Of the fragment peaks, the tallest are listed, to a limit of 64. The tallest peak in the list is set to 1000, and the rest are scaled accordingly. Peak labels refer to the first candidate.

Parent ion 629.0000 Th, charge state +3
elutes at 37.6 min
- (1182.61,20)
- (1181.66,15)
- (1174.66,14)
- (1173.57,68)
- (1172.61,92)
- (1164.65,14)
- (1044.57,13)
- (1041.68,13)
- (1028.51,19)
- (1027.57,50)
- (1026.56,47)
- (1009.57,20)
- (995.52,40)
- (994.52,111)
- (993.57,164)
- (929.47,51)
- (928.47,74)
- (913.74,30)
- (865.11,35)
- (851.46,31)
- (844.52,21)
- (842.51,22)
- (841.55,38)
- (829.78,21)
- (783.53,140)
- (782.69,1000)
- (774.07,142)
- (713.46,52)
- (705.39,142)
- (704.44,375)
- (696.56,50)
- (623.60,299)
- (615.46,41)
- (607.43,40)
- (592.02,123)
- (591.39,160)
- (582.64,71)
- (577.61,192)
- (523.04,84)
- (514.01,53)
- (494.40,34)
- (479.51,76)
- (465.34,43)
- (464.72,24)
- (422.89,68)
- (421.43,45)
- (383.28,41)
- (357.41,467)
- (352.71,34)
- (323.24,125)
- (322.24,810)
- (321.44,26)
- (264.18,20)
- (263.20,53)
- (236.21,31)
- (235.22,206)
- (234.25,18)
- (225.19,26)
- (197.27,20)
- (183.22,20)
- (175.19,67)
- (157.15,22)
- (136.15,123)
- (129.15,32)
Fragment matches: a1 = 129.15, y1 = 175.19, y2 = 322.24, y6(2+) = 352.71, b6(2+) = 357.41, b7(2+) = 422.89, b8(2+) = 479.51, y4 = 494.40, b9(2+) = 523.04, b10(2+) = 591.39, y5 = 607.43, y6 = 704.44, y6 iso1 = 705.39, b6 = 713.46, b14(2+) = 782.69, y7 = 841.55, y7 iso1 = 842.51, b7 = 844.52, y15(2+) = 865.11, y8 = 928.47, y8 iso1 = 929.47, b9-H2O = 1026.56, b9-NH3 = 1027.57, b9-NH3 iso1 = 1028.51, y9 = 1041.68, b9 = 1044.57, y10 = 1172.61, y10 iso1 = 1173.57, b10 = 1181.66
Best hit: RRLTADMISHPLGDFR, very high, 99%
Error: -0.4 ppm
Explained intensity: 62%
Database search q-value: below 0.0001
Residues whose order the peaks leave open: R2-D6, G13-D14

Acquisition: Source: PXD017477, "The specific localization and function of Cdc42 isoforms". The origin of the sample is Homo sapiens. Sample details: strain: HEK; material: cell lysate; extract: GFP-Trap immunoprecipitation, on-bead trypsin/LysC digest; time: 2 days after transfection. Protease for the digest: trypsin. Acquired on Orbitrap Fusion with HCD. Fragments were measured at unit resolution, so match them within 0.5 m/z.